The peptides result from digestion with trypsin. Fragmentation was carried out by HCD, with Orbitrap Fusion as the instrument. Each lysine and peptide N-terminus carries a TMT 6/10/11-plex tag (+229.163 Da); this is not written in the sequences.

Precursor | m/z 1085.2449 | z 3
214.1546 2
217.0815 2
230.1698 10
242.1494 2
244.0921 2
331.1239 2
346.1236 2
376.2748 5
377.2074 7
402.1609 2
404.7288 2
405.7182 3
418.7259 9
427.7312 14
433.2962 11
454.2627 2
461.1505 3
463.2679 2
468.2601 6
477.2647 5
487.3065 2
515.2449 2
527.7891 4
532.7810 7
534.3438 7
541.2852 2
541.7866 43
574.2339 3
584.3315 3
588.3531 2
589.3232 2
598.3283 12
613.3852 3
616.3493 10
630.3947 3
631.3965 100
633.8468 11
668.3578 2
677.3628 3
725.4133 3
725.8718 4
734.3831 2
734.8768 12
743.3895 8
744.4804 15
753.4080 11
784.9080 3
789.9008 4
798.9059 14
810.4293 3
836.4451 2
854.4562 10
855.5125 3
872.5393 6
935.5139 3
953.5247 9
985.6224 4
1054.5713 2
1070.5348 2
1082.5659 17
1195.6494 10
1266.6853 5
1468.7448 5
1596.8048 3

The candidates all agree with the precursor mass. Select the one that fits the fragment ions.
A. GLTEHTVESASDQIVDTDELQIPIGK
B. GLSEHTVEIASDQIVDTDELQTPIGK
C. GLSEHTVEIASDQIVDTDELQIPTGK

Select C (GLSEHTVEIASDQIVDTDELQIPTGK). Matched b and y ions by option: 2 for A, 25 for B and 27 for C.

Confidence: 0.99
Labelled peaks:
- y4, 631.3965
- b8^2+, 541.7866
- b8, 1082.5659
- y5, 744.4804
- b13^2+, 798.9059
- b6^2+, 427.7312
- b9^2+, 598.3283
- b12^2+, 734.8768
- b10^2+, 633.8468
- b5, 753.4080
- y2, 433.2962
- tag ion, 230.1698
- b6, 854.4562
- b4, 616.3493
- b9, 1195.6494
- b6-18^2+, 418.7259
- b7, 953.5247
- b5^2+, 377.2074
- y3, 534.3438
- b8-18^2+, 532.7810
- b7-18^2+, 468.2601
- y6, 872.5393
- b10, 1266.6853
- y1, 376.2748
- b12, 1468.7448
- b7^2+, 477.2647
- y7, 985.6224
- b12-18^2+, 725.8718
- b13-18^2+, 789.9008
- y6-17, 855.5125
- b7-18, 935.5139
- int DTDE, 461.1505
- a5, 725.4133
- y4-18, 613.3852
- b11^2+, 677.3628
- b13, 1596.8048
- b11-18^2+, 668.3578
- b6-18, 836.4451
- int QI, 242.1494
- int SE, 217.0815
- int SDQ, 331.1239
- int TDE, 346.1236
- int DQ, 244.0921
- a4, 588.3531
- b9-18^2+, 589.3232
- b3, 487.3065
- int ASDQ, 402.1609
- b18^2+, 1070.5348
- a8, 1054.5713
- int QI-28, 214.1546